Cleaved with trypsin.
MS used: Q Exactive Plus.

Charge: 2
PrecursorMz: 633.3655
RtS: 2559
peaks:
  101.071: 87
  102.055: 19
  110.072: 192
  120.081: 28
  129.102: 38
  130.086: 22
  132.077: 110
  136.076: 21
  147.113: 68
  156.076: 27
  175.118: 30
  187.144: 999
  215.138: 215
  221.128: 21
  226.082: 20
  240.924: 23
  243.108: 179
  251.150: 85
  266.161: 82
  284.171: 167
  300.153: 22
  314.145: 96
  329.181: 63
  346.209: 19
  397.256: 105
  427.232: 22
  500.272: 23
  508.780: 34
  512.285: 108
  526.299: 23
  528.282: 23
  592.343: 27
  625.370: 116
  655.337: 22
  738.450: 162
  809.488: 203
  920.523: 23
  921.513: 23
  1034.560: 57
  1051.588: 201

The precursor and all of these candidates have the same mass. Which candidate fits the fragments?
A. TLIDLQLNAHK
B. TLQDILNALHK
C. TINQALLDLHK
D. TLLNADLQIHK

C.

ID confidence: high
Identified fragments:
- Q immonium, 101.07
- H immonium, 110.07
- y1-H2O, 129.10
- y1-NH3, 130.09
- y1, 147.11
- a2, 187.14
- b2, 215.14
- int NQ, 243.11
- int LH, 251.15
- y2-H2O, 266.16
- y2, 284.17
- int NQA, 314.15
- b3, 329.18
- y3, 397.26
- int INQA, 427.23
- y4, 512.29
- y9²⁺, 526.30
- b5, 528.28
- y5, 625.37
- y6, 738.45
- y7, 809.49
- y8-NH3, 920.52
- y9-NH3, 1034.56
- y9, 1051.59